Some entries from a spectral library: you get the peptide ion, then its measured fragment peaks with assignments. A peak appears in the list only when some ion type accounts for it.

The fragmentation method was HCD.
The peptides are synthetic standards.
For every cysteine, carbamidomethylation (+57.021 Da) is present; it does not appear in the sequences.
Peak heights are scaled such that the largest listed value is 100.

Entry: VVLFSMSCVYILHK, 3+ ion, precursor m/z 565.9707
104.053 5 M immonium
110.071 24 H immonium
120.081 51 F immonium
129.102 9 y1-H2O+
130.086 7 y1-NH3+
133.043 4 C(cam) immonium
136.075 6 Y immonium
147.113 13 y1+
171.149 100 a2+
185.165 9 internal VL-CO
191.085 12 internal SM-CO
199.144 41 b2+
207.113 14 internal FS-CO
213.160 5 internal VL
219.080 7 internal SM
233.165 32 internal LF-CO
235.108 9 internal FS
248.070 6 internal SC
251.151 10 internal LH
261.160 17 internal LF
266.162 17 y2-H2O+
284.173 29 y2+
306.110 5 internal SMS
312.227 7 b3+
330.182 10 internal LFS-H2O
348.192 15 internal LFS
397.255 24 y3+
423.173 6 internal CVY
510.341 9 y4+
673.405 27 y5+
772.471 14 y6+
932.499 13 y7+
1019.541 23 y8+
1150.567 9 y9+
1237.609 15 y10+
Assignment confidence: firm, 99%

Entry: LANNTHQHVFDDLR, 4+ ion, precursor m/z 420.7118
110.071 10 H immonium
120.081 13 F immonium
157.134 22 a2+
175.119 7 y1+
185.129 11 b2+
186.087 12 internal AN
288.203 100 y2+
382.701 4 y6++
458.725 10 b8++
499.240 22 y12+++
499.573 26 y12+++ isotope
506.250 5 y8-H2O++
518.256 31 y4+
522.919 52 y13+++
523.253 58 y13+++ isotope
583.788 18 y9++
634.312 14 y10++
634.813 15 y10++ isotope
665.325 69 y5+
682.827 8 y11-NH3++
691.335 26 y11++
696.816 6 b12++
748.358 6 y12++
748.855 8 y12++ isotope
764.393 15 y6+
901.452 9 y7+
Assignment confidence: firm, 99%

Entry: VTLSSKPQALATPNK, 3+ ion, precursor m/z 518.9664
129.102 6 y1-H2O+
173.129 18 a2+
183.113 4 b2-H2O+
187.144 4 internal TL-CO
201.123 20 b2+
215.139 2 internal TL
216.134 3 internal SK
296.197 5 b3-H2O+
303.166 2 internal SSK
358.209 6 y3+
452.263 2 y13+++
459.257 2 y4+
470.267 2 y9++
485.944 1 y14+++
512.963 6 parent-H2O+++
530.293 3 y5+
534.313 3 y10++
577.831 10 y11++
612.338 2 y12-H2O++
621.346 50 y12++
643.382 1 y6+
668.882 7 y13-H2O++
677.888 100 y13++
714.416 1 y7+
719.408 4 y14-H2O++
728.413 36 y14++
939.526 13 y9+
Assignment confidence: firm, 99%

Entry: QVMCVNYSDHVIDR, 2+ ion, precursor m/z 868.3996
175.119 55 y1+
290.145 50 y2+
403.229 77 y3+
502.299 39 y4+
502.740 13 y8++
639.357 65 y5+
689.306 15 y11++
754.375 28 y6+
841.416 99 y7+
1004.477 100 y8+
1101.496 17 y9-NH3+
1118.523 72 y9+
1217.585 18 y10+
1377.617 12 y11+
Assignment confidence: firm, 99%